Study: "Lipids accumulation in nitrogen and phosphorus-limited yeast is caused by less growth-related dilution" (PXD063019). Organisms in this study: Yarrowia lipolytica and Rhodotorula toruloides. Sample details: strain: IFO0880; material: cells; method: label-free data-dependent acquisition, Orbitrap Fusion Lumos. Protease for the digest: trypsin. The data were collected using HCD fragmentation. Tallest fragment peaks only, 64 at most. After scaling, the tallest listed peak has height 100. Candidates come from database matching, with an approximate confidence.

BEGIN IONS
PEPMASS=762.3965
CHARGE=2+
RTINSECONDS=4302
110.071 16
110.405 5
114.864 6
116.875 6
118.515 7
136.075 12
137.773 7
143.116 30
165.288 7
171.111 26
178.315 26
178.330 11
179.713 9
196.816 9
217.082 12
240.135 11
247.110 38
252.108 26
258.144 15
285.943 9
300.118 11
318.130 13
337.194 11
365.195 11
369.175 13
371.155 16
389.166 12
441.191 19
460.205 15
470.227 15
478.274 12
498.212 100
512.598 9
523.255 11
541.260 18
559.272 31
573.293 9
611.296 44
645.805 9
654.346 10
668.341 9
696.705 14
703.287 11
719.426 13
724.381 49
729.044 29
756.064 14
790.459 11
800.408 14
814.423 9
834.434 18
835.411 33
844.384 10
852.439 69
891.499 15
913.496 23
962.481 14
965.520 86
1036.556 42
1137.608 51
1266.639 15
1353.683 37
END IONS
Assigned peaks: 247.110: y2 +PM, 441.191: y4 +GH, 498.212: y5 +G, 611.296: y6 +L, 724.381: y7 +L, 852.439: y8 +Q, 965.520: y9 +I, 1036.556: y10 +A, 1137.608: y11 +T, 1266.639: y12 +E, 1353.683: y13 +S, 171.111: b2 +VA, 258.144: b3 +S, 559.272: b6 +ETA, 800.408: b8 +IQ, 913.496: b9 +L, 835.411: y8-17, 668.341: y13-18^2, 240.135: b3-18, 369.175: b4-18, 470.227: b5-18, 541.260: b6-18, 654.346: b7-18, 143.116: a2, 217.082: internal SE, 252.108: internal GGH, 300.118: internal SET-18, 318.130: internal SET, 365.195: internal LGGH, 389.166: internal ASET, 110.071: imm. H
Suggested sequence: VASETAIQLLGGHPM
Confidence: high, 99%
Other possibilities: none found
Modified residues: none
Chemical formula: C66H110N18O21S
Error: -1.9 ppm
Explained intensity: 71%
Backbone bonds with an ion: 11 of 14
Observed mass: 1522.778 Da
Termini: one end was not made by the enzyme